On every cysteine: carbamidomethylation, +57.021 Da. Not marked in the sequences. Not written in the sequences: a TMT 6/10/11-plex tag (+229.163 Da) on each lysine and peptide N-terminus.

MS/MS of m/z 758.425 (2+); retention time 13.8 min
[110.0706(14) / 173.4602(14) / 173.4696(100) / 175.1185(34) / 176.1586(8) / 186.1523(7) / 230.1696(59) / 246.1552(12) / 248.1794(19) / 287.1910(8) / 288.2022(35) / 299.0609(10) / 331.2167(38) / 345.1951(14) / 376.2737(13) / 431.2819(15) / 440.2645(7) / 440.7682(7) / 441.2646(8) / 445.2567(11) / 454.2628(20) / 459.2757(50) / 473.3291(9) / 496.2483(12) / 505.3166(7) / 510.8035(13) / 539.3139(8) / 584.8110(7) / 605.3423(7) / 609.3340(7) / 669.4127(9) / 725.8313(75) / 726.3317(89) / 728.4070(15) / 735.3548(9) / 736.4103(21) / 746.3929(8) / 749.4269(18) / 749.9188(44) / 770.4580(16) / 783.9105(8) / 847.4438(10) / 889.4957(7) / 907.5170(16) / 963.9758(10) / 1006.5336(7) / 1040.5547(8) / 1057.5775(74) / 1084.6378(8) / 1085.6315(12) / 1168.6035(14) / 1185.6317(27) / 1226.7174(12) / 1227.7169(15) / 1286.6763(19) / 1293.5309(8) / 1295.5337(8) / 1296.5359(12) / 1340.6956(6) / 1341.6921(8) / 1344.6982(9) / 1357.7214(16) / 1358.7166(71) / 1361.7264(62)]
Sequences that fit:
#1 TQPLTHIGYTR (confidence 99%)
Bonds covered: 8 of 10 | Precursor neutral mass: 1514.835 Da | Residues whose order the peaks leave open: P3-L4, Y9-T10
Annotated peaks: 1057.5775 y9; 230.1696 tag ion; 459.2757 b2; 749.9188 prec-NH3++; 331.2167 b1; 175.1185 y1; 1185.6317 y10; 454.2628 b6++; 749.4269 prec-H2O++; 907.5170 b6; 770.4580 b5; 431.2819 a2; 110.0706 immonium H; 1168.6035 y10-NH3; 510.8035 b7++; 496.2483 y4; 445.2567 b6-H2O++; 847.4438 y7; 669.4127 b4; 746.3929 y6; 1040.5547 y9-NH3; 441.2646 b2-H2O; 539.3139 b8++; 584.8110 y10-NH3++; 609.3340 y5

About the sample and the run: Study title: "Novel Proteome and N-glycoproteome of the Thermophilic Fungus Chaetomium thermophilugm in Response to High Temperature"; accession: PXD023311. Source organism: Thermochaetoides thermophila. Recorded for this sample: strain: CGMCC 3.17990; material: mycelium; medium: CCM medium; time: 3 days growth; temperature: 30, 50 and 55 °C mixed in one TMT set; fraction: 5. The peptides come from proteins digested with trypsin. Acquired on Q Exactive Plus with HCD.